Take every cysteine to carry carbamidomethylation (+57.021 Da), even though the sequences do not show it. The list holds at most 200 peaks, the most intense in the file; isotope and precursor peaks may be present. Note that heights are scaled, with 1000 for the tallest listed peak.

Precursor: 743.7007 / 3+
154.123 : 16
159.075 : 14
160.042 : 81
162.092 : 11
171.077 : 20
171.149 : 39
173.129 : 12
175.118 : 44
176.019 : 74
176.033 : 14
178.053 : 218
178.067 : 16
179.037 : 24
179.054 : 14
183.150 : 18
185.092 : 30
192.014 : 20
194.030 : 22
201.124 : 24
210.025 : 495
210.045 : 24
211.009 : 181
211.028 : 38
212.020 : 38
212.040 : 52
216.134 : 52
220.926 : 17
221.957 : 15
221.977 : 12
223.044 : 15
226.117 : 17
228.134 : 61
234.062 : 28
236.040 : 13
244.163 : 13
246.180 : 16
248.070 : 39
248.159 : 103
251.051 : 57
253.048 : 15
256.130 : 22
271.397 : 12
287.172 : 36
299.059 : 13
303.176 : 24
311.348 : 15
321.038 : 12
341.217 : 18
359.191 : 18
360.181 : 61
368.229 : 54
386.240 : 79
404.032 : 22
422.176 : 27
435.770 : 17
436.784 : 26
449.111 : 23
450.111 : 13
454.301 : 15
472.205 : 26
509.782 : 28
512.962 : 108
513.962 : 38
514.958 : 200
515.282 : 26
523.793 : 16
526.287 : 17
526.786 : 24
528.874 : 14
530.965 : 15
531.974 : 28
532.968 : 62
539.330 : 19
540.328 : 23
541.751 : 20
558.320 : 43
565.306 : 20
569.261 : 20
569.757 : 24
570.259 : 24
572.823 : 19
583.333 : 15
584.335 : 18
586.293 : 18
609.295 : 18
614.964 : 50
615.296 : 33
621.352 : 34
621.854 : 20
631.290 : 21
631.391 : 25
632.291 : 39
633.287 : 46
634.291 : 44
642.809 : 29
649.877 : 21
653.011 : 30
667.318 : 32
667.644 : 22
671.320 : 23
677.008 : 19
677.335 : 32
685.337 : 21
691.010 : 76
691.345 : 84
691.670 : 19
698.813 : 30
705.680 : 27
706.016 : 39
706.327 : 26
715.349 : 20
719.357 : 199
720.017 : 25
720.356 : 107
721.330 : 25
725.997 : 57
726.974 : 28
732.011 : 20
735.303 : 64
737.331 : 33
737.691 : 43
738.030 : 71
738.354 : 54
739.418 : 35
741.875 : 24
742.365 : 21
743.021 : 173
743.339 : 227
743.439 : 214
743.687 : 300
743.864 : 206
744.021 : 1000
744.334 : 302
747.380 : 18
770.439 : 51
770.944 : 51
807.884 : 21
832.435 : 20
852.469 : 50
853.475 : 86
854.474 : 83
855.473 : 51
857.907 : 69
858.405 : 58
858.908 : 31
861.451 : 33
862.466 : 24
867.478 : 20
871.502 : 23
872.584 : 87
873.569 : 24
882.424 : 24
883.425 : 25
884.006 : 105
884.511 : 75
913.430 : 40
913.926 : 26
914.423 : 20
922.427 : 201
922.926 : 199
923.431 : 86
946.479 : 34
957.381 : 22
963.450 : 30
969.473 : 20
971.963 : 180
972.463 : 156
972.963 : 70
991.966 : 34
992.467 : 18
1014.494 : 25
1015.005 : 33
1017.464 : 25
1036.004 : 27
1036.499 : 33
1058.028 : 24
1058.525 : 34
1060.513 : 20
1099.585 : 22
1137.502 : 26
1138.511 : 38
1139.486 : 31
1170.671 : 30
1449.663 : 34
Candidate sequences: {"ASKVETTTSLENGGLPSSAETK with a sodium ion in place of a proton (+21.982 Da) (unlocalised)": "uncertain"}
Observed mass: 2228.080 Da
Fragment ions:
m/z 248.16: y2
m/z 719.36: y7
m/z 360.18: y7++
m/z 832.44: y8
m/z 946.48: y10
m/z 1060.51: y11
m/z 706.33: y14++
m/z 857.91: y17++
m/z 922.43: y18++
m/z 971.96: y19++
m/z 1036.00: y20++
m/z 691.01: y20+++
m/z 720.02: y21+++
m/z 159.08: b2
m/z 287.17: b3
m/z 386.24: b4
m/z 515.28: b5
m/z 359.19: b7++
m/z 913.43: y18-H2O++
m/z 963.45: y19-NH3++
m/z 368.23: b4-H2O
m/z 882.42: b18-H2O++
m/z 737.69: parent-H2O+++
m/z 738.03: parent-NH3+++
m/z 228.13: internal GGL
m/z 472.21: internal PSSAE
m/z 691.35: y20+++ isotope
m/z 720.36: y7 isotope
m/z 858.41: y17++ isotope
m/z 858.91: y17++ 2nd isotope
m/z 913.93: y18-H2O++ isotope
m/z 914.42: y18-H2O++ 2nd isotope
m/z 922.93: y18++ isotope
m/z 923.43: y18++ 2nd isotope
m/z 972.46: y19++ isotope
m/z 972.96: y19++ 2nd isotope
m/z 1036.50: y20++ isotope

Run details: The study covers Homo sapiens and Mus musculus. Digestion was done with trypsin. Measurements were performed with Q Exactive as the instrument.